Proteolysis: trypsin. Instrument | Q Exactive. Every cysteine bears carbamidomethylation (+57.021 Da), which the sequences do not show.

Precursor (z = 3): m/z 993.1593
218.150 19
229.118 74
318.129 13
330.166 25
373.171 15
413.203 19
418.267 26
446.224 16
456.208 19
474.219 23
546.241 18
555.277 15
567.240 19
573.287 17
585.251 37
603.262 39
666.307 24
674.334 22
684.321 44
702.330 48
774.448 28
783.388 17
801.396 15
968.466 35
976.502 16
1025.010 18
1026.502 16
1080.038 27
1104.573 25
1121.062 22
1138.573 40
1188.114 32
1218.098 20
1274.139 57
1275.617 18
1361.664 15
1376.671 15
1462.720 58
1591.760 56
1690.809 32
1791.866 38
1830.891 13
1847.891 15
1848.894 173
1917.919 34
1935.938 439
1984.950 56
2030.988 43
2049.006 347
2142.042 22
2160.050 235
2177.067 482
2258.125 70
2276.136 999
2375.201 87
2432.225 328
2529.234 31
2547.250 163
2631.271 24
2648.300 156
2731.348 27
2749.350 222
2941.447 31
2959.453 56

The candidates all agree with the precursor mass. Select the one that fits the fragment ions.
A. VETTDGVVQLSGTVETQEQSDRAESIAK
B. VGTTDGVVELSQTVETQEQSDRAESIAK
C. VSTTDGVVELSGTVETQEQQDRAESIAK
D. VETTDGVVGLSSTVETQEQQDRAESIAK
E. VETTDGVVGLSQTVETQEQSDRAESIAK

VETTDGVVQLSGTVETQEQSDRAESIAK (A). b and y ions that find a matching peak: 30 for A, 11 for B, 3 for C, 19 for D and 26 for E.

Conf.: 99%
Explained peaks: 218.150 = y2 | 229.118 = b2 | 318.129 = internal TTD | 330.166 = b3 | 373.171 = internal TDGV | 413.203 = b4-H2O | 418.267 = y4 | 546.241 = b5 | 585.251 = b6-H2O | 603.262 = b6 | 674.334 = a7 | 684.321 = b7-H2O | 702.330 = b7 | 774.448 = y7 | 783.388 = b8-H2O | 801.396 = b8 | 968.466 = y18++ | 976.502 = y9 | 1025.010 = y19++ | 1080.038 = y20-H2O++ | 1104.573 = y10 | 1138.573 = y21++ | 1188.114 = y22++ | 1274.139 = y24++ | 1361.664 = y12 | 1462.720 = y13 | 1591.760 = y14 | 1791.866 = y16 | 1830.891 = y17-H2O | 1848.894 = y17 | 1917.919 = y18-H2O | 1935.938 = y18 | 1984.950 = b19-NH3 | 2030.988 = y19-H2O | 2049.006 = y19 | 2160.050 = y20-NH3 | 2177.067 = y20 | 2258.125 = y21-H2O | 2276.136 = y21 | 2375.201 = y22 | 2432.225 = y23 | 2529.234 = y24-H2O | 2547.250 = y24 | 2631.271 = y25-NH3 | 2648.300 = y25 | 2731.348 = y26-H2O | 2749.350 = y26